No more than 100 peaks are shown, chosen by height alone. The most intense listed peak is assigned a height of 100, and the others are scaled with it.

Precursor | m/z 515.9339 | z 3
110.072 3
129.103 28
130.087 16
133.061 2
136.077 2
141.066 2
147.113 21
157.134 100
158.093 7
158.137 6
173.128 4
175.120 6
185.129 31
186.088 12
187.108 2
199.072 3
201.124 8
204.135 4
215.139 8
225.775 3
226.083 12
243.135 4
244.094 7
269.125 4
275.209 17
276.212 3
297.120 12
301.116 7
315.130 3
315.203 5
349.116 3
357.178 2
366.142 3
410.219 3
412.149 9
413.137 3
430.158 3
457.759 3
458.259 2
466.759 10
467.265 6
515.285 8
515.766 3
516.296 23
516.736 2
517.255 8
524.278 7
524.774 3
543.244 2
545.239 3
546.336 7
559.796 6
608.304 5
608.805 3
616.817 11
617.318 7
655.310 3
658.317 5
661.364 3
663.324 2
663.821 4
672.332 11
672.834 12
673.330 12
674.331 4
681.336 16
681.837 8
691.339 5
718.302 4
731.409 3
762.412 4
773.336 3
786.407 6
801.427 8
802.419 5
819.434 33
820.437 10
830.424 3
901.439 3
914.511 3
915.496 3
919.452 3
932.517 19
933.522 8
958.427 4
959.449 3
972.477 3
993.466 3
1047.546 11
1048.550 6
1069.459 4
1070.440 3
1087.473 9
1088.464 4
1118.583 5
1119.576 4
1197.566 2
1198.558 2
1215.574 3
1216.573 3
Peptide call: ALENADLGTDRDKK
Est. probability: 99%
Elemental formula: C63H108N20O25 | Calculated monoisotopic mass: 1544.7794 Da | Matched intensity: 73% | Precursor neutral mass: 1544.780 Da | Residues whose order the peaks leave open: A1-L2, R11-D12
Labelled peaks: y1 147.11, y2 275.21, y4 546.34, y5 661.36, y6 762.41, y7 819.43, y7++ 410.22, y8 932.52, y8++ 466.76, y9 1047.55, y9++ 524.28, y10 1118.58, y10++ 559.80, y11++ 616.82, y12++ 681.34, b2 185.13, y1-H2O 129.10, y1-NH3 130.09, y3-NH3++ 187.11, y7-H2O 801.43, y8-H2O 914.51, y8-NH3 915.50, y8-H2O++ 457.76, y11-NH3++ 608.30, y12-H2O++ 672.33, b13-H2O++ 691.34, a2 157.13, int NA-CO 158.09, int NA 186.09, int LE-CO 215.14, int EN-H2O 226.08, int LE 243.14, int EN 244.09, int ENA-H2O 297.12, int NAD 301.12, int ENA 315.13, int LEN 357.18, int ENAD 430.16, a2 M+1 158.14, y2 M+1 276.21, y8-H2O++ M+1 458.26, y8++ M+1 467.27, y11-NH3++ M+1 608.81, y11++ M+1 617.32, y12-H2O++ M+1 672.83, y12-H2O++ M+2 673.33, y12++ M+1 681.84, y7 M+1 820.44, y8 M+1 933.52, y9 M+1 1048.55, y10 M+1 1119.58

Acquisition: The enzyme used for digestion was trypsin. MS2 fragmentation method: HCD.